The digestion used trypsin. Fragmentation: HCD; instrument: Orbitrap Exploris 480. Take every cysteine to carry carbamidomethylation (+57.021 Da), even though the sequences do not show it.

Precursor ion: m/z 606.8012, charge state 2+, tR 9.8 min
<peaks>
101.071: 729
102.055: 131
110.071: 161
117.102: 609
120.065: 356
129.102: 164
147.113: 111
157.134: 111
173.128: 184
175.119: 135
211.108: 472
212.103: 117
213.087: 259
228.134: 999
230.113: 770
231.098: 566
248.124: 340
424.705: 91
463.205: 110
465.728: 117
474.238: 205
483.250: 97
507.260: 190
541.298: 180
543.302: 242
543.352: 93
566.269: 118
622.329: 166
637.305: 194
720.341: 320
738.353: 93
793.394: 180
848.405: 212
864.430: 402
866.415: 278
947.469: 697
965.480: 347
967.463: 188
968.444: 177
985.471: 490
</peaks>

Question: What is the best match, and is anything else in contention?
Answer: VQSGIHGNATQT
Assignment confidence: very high, 99%

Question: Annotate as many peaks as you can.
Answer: imm Q (101.071), y(1)-H2O (102.055), imm H (110.071), y(1) (120.065), b(2)-NH3 (211.108), b(2) (228.134), y(2)-H2O (230.113), y(2)-NH3 (231.098), y(2) (248.124), b(10)-H2O^2 (474.238), b(6) (622.329), b(8) (793.394), b(9) (864.430), b(10)-H2O (947.469), b(10) (965.480), y(10)-H2O (967.463), y(10)-NH3 (968.444), y(10) (985.471)

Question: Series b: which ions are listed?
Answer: b2, b6, b8, b9 and b10.

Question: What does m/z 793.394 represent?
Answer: The ion b(8) gives the peak at m/z 793.394; it corresponds to the first 8 residues (VQSGIHGN), charge 1+.

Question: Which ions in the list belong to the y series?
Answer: y1, y2 and y10.